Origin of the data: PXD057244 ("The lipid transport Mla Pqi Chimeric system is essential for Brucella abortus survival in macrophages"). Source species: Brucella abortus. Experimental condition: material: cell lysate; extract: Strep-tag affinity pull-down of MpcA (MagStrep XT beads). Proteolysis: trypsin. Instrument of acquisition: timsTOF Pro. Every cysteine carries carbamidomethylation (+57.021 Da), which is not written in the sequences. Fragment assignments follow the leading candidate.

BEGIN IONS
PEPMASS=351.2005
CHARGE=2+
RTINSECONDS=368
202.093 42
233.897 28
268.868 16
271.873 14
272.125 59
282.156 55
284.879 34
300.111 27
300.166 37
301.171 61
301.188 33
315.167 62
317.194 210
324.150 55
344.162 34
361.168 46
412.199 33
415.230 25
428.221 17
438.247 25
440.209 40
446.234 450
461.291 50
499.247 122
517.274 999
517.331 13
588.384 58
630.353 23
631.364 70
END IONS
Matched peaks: 317.194: y3 +AAR | 446.234: y4 +E | 517.274: y5 +A | 630.353: y6 +L | 300.166: y3-17 | 428.221: y4-18 | 272.125: int. AEA
Assignment: ALAEAAR (99%)
PTMs: none; Molecular formula: C29H52N10O10; Theoretical neutral mass: 700.3868 Da; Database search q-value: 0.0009; Protein match: Large ribosomal subunit protein uL18 (rplR, Q57CS4)